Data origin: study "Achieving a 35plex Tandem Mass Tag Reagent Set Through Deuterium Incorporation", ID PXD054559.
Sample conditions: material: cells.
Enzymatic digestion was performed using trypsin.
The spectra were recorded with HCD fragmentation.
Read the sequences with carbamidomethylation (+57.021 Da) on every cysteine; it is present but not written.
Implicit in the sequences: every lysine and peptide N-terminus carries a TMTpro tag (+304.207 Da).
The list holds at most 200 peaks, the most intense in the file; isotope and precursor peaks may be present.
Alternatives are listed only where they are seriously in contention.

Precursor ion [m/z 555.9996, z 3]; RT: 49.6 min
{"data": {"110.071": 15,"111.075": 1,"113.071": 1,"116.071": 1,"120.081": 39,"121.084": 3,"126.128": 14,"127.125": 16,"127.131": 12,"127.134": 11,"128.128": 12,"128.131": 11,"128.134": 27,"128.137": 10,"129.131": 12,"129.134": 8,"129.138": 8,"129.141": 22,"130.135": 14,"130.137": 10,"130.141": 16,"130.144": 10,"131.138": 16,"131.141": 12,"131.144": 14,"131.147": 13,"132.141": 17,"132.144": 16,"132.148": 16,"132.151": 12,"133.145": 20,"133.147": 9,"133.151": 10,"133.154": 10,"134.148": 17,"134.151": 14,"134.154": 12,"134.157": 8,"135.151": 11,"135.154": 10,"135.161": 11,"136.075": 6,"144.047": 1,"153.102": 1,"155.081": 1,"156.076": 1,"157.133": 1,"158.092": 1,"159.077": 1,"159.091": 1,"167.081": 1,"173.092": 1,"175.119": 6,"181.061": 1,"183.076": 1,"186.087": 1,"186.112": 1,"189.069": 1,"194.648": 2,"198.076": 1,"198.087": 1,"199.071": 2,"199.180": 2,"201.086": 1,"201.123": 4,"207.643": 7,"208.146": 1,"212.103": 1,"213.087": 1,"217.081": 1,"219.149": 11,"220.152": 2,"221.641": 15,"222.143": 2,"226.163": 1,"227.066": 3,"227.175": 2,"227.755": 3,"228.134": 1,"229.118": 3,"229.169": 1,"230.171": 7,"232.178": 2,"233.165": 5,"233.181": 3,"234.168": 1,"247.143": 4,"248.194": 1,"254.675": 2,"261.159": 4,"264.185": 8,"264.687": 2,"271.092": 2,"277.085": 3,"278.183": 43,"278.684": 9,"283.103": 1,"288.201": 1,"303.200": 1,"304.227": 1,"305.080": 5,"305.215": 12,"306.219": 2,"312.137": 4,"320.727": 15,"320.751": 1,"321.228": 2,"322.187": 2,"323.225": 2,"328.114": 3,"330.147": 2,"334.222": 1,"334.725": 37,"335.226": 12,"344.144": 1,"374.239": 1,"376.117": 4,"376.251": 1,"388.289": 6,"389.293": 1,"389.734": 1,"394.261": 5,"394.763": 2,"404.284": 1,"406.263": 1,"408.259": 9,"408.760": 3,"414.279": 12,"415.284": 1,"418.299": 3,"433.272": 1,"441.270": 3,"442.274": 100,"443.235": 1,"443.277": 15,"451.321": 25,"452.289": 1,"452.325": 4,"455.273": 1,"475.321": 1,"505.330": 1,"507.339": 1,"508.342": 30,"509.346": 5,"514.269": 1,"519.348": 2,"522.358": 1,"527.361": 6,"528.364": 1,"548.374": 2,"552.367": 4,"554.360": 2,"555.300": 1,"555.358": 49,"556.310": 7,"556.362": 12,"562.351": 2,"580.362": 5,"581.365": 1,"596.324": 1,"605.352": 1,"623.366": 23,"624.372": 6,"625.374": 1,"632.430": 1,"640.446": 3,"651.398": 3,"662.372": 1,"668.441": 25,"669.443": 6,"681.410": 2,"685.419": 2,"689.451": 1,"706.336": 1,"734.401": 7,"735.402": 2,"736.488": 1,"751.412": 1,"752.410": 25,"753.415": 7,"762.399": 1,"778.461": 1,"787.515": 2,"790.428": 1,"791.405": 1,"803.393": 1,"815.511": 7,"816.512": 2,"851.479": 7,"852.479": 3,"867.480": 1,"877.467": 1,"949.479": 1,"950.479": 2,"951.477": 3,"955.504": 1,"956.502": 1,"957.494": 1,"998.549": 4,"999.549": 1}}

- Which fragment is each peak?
  451.321: y1, 226.163: y1^2, 508.342: y2, 254.675: y2^2, 623.366: y3, 752.410: y4, 851.479: y5, 998.549: y6, 442.274: b1, 221.641: b1^2, 278.183: b2^2, 668.441: b3, 334.725: b3^2, 815.511: b4, 408.259: b4^2, 734.401: y4-18, 414.279: a1, 527.361: a2, 640.446: a3, 787.515: a4, 199.180: IL-28 internal, 201.123: VE-28 internal, 219.149: FV-28 internal, 227.175: IL internal, 229.118: VE internal, 233.165: LF-28 internal, 247.143: FV internal, 261.159: LF internal, 344.144: VED internal, 110.071: imm. H, 120.081: imm. F, 305.215: whole tag, 126.128: tag reporter, 127.125: tag reporter, 127.131: tag reporter, 127.134: tag reporter, 128.128: tag reporter, 128.131: tag reporter, 128.134: tag reporter, 128.137: tag reporter, 129.131: tag reporter, 129.134: tag reporter, 129.138: tag reporter, 129.141: tag reporter, 130.135: tag reporter, 130.137: tag reporter, 130.141: tag reporter, 130.144: tag reporter, 131.138: tag reporter, 131.141: tag reporter, 131.144: tag reporter, 131.147: tag reporter, 132.141: tag reporter, 132.144: tag reporter, 132.148: tag reporter, 132.151: tag reporter, 133.145: tag reporter, 133.147: tag reporter, 133.151: tag reporter, 133.154: tag reporter, 134.148: tag reporter, 134.151: tag reporter, 134.154: tag reporter, 134.157: tag reporter, 135.151: tag reporter, 135.154: tag reporter, 135.161: tag reporter, 111.075: imm. H iso1, 121.084: imm. F iso1, 220.152: FV-28 internal iso1, 222.143: b1^2 iso1, 234.168: LF-28 internal iso1, 278.684: b2^2 iso1, 306.219: whole tag iso1, 335.226: b3^2 iso1, 408.760: b4^2 iso1, 415.284: a1 iso1, 443.277: b1 iso1, 452.325: y1 iso1, 509.346: y2 iso1, 528.364: a2 iso1, 624.372: y3 iso1, 625.374: y3 iso2, 669.443: b3 iso1, 735.402: y4-18 iso1, 753.415: y4 iso1, 816.512: b4 iso1, 852.479: y5 iso1, 999.549: y6 iso1

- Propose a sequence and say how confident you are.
  - HILFVEDGK, probability 99%

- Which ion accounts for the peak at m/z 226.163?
  m/z 226.163 is identified as y1^2, representing the last residue (K), charge 2+.

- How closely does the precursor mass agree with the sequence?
  We calculate m/z 555.9988, so the error is +1.4 ppm.

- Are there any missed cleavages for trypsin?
  Zero.